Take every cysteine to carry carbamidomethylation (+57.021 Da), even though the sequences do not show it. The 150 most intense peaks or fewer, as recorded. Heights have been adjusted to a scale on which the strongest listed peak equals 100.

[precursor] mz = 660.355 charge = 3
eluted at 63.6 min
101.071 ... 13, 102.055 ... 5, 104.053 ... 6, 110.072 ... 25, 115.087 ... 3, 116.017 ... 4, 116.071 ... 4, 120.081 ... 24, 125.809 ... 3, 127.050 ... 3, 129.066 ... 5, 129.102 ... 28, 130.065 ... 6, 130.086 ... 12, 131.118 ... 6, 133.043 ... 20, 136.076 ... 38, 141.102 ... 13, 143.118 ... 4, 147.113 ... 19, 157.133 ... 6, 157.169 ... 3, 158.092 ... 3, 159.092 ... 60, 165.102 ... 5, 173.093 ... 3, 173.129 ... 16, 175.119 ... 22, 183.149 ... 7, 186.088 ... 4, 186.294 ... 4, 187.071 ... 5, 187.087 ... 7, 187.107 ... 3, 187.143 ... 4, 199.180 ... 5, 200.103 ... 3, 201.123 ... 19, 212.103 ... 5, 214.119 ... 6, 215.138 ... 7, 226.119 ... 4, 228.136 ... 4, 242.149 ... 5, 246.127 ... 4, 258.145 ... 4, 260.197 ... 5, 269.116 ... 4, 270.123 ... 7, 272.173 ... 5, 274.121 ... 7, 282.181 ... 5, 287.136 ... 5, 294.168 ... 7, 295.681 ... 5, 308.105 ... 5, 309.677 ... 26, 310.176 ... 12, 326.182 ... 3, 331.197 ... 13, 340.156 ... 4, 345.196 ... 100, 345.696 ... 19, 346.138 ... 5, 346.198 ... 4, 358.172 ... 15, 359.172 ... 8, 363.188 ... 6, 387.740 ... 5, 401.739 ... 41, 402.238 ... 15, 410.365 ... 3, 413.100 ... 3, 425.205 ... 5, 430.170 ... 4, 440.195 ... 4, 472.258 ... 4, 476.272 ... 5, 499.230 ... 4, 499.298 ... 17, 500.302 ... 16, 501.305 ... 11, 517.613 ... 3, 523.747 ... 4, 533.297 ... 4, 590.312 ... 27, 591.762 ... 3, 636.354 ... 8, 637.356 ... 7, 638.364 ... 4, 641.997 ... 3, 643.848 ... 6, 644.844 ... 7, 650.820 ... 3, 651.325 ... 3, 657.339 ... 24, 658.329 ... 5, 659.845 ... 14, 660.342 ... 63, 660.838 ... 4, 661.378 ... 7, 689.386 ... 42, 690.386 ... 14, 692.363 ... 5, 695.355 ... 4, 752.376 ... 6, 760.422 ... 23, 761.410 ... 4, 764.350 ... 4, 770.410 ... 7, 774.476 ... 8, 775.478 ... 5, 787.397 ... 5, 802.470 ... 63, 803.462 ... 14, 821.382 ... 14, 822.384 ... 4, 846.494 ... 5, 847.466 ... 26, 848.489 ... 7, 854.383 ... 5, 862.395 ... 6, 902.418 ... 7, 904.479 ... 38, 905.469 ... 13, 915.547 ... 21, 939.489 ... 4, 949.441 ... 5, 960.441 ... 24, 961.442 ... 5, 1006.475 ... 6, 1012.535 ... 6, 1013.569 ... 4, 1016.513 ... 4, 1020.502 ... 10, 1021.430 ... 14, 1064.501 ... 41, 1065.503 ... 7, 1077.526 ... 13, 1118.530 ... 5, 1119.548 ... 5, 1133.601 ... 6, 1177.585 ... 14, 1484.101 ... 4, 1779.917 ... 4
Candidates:
1. HRPQVAIICGSGLGGLTDK (0.99)
Elemental formula: C84H143N27O26S
Calculated mass: 1978.0418 Da
Intensity explained: 46%
Protein's organism: Homo sapiens
Observed mass: 1978.043 Da
Residues the ladder does not order: H1-R2, P3-V5, G12-L13, T17-D18
Fragment ions:
147.113  y(1)
363.188  y(3)
476.272  y(4)
533.297  y(5)
590.312  y(6)
760.422  y(8)
847.466  y(9)
904.479  y(10)
1064.501  y(11)
1177.585  y(12)
294.168  b(2)
309.677  b(5)++
689.386  b(6)
345.196  b(6)++
802.470  b(7)
401.739  b(7)++
915.547  b(8)
129.102  y(1)-H2O
130.086  y(1)-NH3
173.093  y(3)-H2O++
258.145  y(5)-H2O++
523.747  y(11)-H2O++
187.107  b(3)-H2O++
774.476  a(7)
187.143  internal LT-CO
215.138  internal LT
226.119  internal PQ
228.136  internal QV
246.127  internal IC-CO
274.121  internal IC
101.071  imm Q
110.072  imm H
133.043  imm C(cam)
310.176  b(5)++ isotope
345.696  b(6)++ isotope
346.198  b(6)++ 2nd isotope
402.238  b(7)++ isotope
690.386  b(6) isotope
775.478  a(7) isotope
1065.503  y(11) isotope

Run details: Derived from Homo sapiens. The sample: material: tumor tissue; clinical group: adamantinomatous craniopharyngioma. Digestion was done with trypsin. Acquired on Q Exactive Plus with HCD.